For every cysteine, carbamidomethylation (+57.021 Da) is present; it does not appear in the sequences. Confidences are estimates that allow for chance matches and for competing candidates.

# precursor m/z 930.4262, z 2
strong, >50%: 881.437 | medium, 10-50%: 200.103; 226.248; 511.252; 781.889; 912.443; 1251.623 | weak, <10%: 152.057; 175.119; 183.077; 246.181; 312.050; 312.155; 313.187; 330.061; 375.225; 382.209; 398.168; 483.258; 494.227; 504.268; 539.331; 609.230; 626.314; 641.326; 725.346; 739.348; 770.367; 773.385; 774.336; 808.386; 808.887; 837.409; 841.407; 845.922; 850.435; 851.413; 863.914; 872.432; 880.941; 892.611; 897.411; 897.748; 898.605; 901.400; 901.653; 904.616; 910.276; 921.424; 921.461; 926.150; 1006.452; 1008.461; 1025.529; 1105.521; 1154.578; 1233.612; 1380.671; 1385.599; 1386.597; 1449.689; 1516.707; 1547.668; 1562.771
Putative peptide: AQIS(ph)EPELAAEHEEVK, probability 99%
Elemental formula: C76H123N20O32P; Calculated mass: 1858.8350 Da; Precursor mass error: +1.5 ppm; Intensity explained: 75%; Bond coverage: 13 of 15; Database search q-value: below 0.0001
Assigned peaks:
b_2-NH3: 183.08
b_2: 200.10
y_2: 246.18
b_3: 313.19
y_3: 375.23
b_4-H3PO4: 382.21
y_4: 504.27
b_5-H3PO4: 511.25
b_5: 609.23
y_11^2: 626.31
y_5: 641.33
y_13-H3PO4^2: 725.35
y_6: 770.37
y_13^2: 774.34
y_14-H3PO4^2: 781.89
b_15-H3PO4^2: 808.39
b_15-H3PO4^2 M+1: 808.89
y_7: 841.41
y_15-H3PO4^2: 845.92
b_8-H3PO4: 850.44
precursor-H3PO4^2: 881.44
y_8: 912.44
precursor-H2O^2: 921.42
b_9-H3PO4: 921.46
y_9: 1025.53
y_10: 1154.58
y_11-H2O: 1233.61
y_11: 1251.62
y_12: 1380.67
y_13-H3PO4: 1449.69
b_14-H3PO4: 1516.71
y_13: 1547.67
y_14-H3PO4: 1562.77

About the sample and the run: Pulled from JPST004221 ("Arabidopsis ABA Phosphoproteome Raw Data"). This sample is of Arabidopsis thaliana origin. Conditions of this sample: strain: Col-0; genotype: wild type; material: shoot; treatment: abscisic acid (ABA); dose: 50 µM; time: 90 min; extract: phosphopeptide enrichment (HAMMOC). Digestion was done with trypsin. Fragmentation was carried out by HCD, with Q Exactive as the instrument.